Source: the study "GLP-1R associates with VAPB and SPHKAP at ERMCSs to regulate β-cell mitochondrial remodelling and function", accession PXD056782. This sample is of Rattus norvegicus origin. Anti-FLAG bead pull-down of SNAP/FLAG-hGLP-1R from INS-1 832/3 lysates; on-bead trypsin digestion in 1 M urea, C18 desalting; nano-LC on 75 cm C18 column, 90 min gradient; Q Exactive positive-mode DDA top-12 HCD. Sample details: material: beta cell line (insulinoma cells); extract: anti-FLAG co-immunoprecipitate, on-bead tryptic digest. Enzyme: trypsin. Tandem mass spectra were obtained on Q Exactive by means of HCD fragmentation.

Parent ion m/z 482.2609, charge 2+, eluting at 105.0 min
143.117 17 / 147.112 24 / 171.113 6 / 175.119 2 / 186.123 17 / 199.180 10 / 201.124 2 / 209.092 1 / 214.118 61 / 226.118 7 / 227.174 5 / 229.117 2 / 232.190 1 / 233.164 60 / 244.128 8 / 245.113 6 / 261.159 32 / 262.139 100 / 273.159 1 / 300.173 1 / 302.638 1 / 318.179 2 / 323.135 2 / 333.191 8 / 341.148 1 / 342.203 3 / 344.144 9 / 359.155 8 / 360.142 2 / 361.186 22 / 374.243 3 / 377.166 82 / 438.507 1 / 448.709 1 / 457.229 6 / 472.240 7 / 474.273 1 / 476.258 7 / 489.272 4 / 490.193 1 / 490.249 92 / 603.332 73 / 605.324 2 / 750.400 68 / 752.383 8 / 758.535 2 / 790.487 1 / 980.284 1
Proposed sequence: (carb)-GLFIIDDK
ID confidence: 85%
Alternative assignments: none in contention
PTMs: carbamylation on the N-terminus; Elemental formula: C44H70N10O14; Cleavages seen: 6 of 7; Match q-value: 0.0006; Precursor neutral mass: 962.507 Da; Residues whose order the peaks leave open: G1-L2
Ions assigned:
143.117 17 unassigned / 147.112 24 y1 / 171.113 6 unassigned / 175.119 2 unassigned / 186.123 17 a2 / 199.180 10 II-CO internal / 201.124 2 ID-CO internal / 209.092 1 unassigned / 214.118 61 b2 / 226.118 7 unassigned / 227.174 5 II internal / 229.117 2 ID internal / 232.190 1 unassigned / 233.164 60 LF-CO internal / 244.128 8 y2-H2O / 245.113 6 y2-NH3 / 261.159 32 LF internal / 262.139 100 y2 / 273.159 1 unassigned / 300.173 1 unassigned / 302.638 1 unassigned / 318.179 2 unassigned / 323.135 2 unassigned / 333.191 8 a3 / 341.148 1 unassigned / 342.203 3 IID internal / 344.144 9 IDD internal / 359.155 8 y3-H2O / 360.142 2 y3-NH3 / 361.186 22 b3 / 374.243 3 LFI internal / 377.166 82 y3 / 438.507 1 unassigned / 448.709 1 unassigned / 457.229 6 IIDD internal / 472.240 7 y4-H2O / 474.273 1 b4 / 476.258 7 unassigned / 489.272 4 FIID internal / 490.193 1 unassigned / 490.249 92 y4 / 603.332 73 y5 / 605.324 2 unassigned / 750.400 68 y6 / 752.383 8 unassigned / 758.535 2 unassigned / 790.487 1 unassigned / 980.284 1 unassigned